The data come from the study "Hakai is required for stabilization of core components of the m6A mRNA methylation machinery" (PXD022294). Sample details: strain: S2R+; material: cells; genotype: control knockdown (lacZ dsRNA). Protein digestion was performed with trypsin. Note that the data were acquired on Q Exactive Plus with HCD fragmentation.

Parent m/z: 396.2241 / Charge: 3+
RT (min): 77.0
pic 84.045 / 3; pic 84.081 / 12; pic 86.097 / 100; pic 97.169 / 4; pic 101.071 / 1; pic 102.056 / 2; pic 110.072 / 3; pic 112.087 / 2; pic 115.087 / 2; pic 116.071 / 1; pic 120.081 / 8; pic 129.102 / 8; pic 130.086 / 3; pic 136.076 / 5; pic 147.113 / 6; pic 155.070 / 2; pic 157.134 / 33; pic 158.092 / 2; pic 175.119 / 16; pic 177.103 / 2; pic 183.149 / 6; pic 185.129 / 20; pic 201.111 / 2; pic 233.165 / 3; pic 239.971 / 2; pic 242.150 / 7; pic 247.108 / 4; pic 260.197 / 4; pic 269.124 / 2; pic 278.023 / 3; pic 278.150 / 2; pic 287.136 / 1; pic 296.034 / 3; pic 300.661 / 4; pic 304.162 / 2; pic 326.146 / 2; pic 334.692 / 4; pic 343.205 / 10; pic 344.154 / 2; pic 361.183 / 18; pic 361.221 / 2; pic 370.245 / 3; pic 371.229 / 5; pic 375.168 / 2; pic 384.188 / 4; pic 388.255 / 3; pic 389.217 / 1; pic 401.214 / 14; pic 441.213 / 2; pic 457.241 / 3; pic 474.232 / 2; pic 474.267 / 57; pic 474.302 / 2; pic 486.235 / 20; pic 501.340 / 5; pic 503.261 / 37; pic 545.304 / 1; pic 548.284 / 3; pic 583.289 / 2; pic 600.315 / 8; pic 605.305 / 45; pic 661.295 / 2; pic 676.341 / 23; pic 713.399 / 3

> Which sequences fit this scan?
KPYNPILGER
Chance of being right: 99%

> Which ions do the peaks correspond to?
175.119 is y1 +R; 304.162 is y2 +E; 361.183 is y3 +G; 474.267 is y4 +L; 389.217 is b3 +KPY; 503.261 is b4 +N; 600.315 is b5 +P; 300.661 is b5(2+); 713.399 is b6 +I; 158.092 is y1-NH3; 287.136 is y2-NH3; 344.154 is y3-NH3; 457.241 is y4-NH3; 486.235 is b4-NH3; 583.289 is b5-NH3; 361.221 is a3; 375.168 is internal PYN; 84.045 is immonium E-H2O; 84.081 is immonium K-NH3; 86.097 is immonium L/I; 102.056 is immonium E; 112.087 is immonium R-NH3; 136.076 is immonium Y

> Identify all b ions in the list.
b3, b4, b5 and b6.

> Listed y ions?
y1, y2, y3 and y4.